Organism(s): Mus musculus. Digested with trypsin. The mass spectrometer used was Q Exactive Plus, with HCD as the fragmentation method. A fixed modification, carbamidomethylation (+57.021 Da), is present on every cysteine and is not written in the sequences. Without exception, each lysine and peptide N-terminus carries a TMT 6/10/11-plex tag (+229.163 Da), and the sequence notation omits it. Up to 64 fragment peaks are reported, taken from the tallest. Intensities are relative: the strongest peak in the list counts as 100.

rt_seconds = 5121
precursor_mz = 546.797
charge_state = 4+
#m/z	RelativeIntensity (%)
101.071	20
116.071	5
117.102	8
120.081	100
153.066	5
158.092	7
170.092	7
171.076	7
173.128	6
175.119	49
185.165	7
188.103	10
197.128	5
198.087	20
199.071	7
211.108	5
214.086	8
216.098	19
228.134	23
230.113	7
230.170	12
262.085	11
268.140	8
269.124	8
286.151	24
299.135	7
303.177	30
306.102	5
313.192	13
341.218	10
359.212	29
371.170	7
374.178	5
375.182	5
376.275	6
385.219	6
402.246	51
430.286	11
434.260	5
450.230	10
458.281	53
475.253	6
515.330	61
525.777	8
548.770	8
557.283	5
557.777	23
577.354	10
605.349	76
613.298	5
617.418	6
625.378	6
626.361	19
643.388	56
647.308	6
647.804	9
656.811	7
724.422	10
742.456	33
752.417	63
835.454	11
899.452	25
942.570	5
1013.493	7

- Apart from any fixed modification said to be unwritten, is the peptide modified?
  Yes, the peptide bears oxidation on M5.

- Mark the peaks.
  175.119 → y1
303.177 → y2
402.246 → y3
515.330 → y4
643.388 → y5
742.456 → y6
942.570 → y8
359.212 → b1
458.281 → b2
605.349 → b3
752.417 → b4
899.452 → b5
1013.493 → b6
158.092 → y1-NH3
286.151 → y2-NH3
385.219 → y3-NH3
626.361 → y5-NH3
835.454 → b5-CH4SO
430.286 → a2
577.354 → a3
724.422 → a4
188.103 → int(NT-CO)
198.087 → int(NT-H2O)
216.098 → int(NT)
228.134 → int(VQ)
230.113 → int(TQ)
262.085 → int(M(ox)N)
341.218 → int(IVQ)
101.071 → immonium Q
120.081 → immonium F
230.170 → intact tag

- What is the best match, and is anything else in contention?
  EVFFM(ox)NTQSIVQLVQR
Assignment confidence: 99%

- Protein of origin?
  Acetyl-CoA carboxylase 1 (Acaca, Q5SWU9), residues 958 to 973 (not unique: other genes encoding it, 1).

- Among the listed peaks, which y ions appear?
  y1, y2, y3, y4, y5, y6 and y8.

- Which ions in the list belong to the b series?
  b1, b2, b3, b4, b5 and b6.